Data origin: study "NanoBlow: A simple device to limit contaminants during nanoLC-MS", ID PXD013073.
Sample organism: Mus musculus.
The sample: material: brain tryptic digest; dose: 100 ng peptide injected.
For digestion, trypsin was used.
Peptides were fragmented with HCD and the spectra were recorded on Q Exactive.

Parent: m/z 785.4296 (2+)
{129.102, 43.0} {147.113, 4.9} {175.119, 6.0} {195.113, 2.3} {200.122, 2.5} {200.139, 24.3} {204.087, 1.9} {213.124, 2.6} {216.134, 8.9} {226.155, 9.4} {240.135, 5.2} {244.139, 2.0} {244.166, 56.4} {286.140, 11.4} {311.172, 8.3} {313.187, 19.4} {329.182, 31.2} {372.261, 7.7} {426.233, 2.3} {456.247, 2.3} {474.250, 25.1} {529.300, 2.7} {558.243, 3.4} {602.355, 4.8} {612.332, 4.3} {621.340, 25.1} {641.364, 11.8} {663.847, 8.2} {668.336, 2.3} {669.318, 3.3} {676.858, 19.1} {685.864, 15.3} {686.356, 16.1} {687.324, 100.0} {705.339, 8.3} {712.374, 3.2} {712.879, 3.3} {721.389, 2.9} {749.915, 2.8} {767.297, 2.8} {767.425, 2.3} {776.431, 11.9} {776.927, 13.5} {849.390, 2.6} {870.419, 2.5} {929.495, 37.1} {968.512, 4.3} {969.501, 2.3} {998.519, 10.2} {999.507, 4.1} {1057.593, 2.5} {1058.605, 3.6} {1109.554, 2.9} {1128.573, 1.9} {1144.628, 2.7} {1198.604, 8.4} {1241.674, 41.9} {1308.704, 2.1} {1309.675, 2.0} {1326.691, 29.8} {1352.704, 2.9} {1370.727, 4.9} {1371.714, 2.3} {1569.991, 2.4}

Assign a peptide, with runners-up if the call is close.
AKEPSKPTETEKPK
Match probability: 99%

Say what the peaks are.
147.113 -> y1 +K; 244.166 -> y2 +P; 372.261 -> y3 +K; 602.355 -> y5 +TE; 929.495 -> y8 +PTE; 1057.593 -> y9 +K; 529.300 -> y9++; 1144.628 -> y10 +S; 1241.674 -> y11 +P; 621.340 -> y11++; 1370.727 -> y12 +E; 685.864 -> y12++; 749.915 -> y13++ +K; 200.139 -> b2 +AK; 329.182 -> b3 +E; 426.233 -> b4 +P; 641.364 -> b6 +SK; 968.512 -> b9 +PTE; 1198.604 -> b11 +TE; 1326.691 -> b12 +K; 663.847 -> b12++; 712.374 -> b13++ +P; 129.102 -> y1-H2O; 226.155 -> y2-H2O; 456.247 -> y8-H2O++; 612.332 -> y11-H2O++; 1352.704 -> y12-H2O; 676.858 -> y12-H2O++; 311.172 -> b3-H2O; 721.389 -> b7-NH3; 1309.675 -> b12-NH3; 776.431 -> p-H2O++; 776.927 -> p-NH3++; 216.134 -> int. SK; 313.187 -> int. PSK; 558.243 -> int. PTETE; 712.879 -> b13++ isotope